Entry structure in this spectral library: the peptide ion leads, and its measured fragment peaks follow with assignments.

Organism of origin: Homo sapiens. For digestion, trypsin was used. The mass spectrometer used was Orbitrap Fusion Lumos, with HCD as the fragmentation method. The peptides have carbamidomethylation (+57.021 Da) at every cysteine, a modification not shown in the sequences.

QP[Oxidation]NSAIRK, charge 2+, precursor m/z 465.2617
<peaks>
  84.045;26 imm. Q-NH3
  84.081;55 imm. K-NH3
  86.060;38
  86.097;26 imm. L/I
  87.055;36 imm. N
  101.071;25 a1
  110.071;144
  129.102;48 y1-H2O
  130.086;24 y1-NH3
  147.113;48 y1
  174.087;38 int NS-CO
  175.119;75
  178.257;48
  196.108;23
  197.092;80
  202.082;23 int NS
  221.104;67
  224.103;177 b2-H2O
  225.087;141 b2-NH3
  249.099;78
  286.188;21 y2-NH3
  287.688;24 y5^2
  288.203;32
  303.178;27
  303.214;109 y2
  321.120;38
  323.675;37
  336.196;41 y6-NH3^2
  339.130;92 b3-NH3
  341.194;84
  344.709;61 y6^2
  358.163;30
  359.240;25
  381.141;20
  383.204;37 b7-H2O^2
  386.158;57
  392.210;562 b7^2
  398.168;23
  401.233;85 y7^2
  408.152;80
  414.715;44
  416.262;69
  416.299;122 y3
  426.163;37 b4-NH3
  439.233;28
  446.273;26
  447.252;21
  447.745;112
  448.240;93
  456.257;999 p-H2O^2
  479.189;40
  487.336;138 y4
  514.216;31
  527.295;23
  544.321;134
  556.357;21 y5-H2O
  560.316;50
  574.368;159 y5
  671.384;54 y6-NH3
  681.380;100
  688.411;208 y6
  766.385;23 b7-NH3
  784.397;33
  801.458;41 y7
</peaks>
Confidence: 90%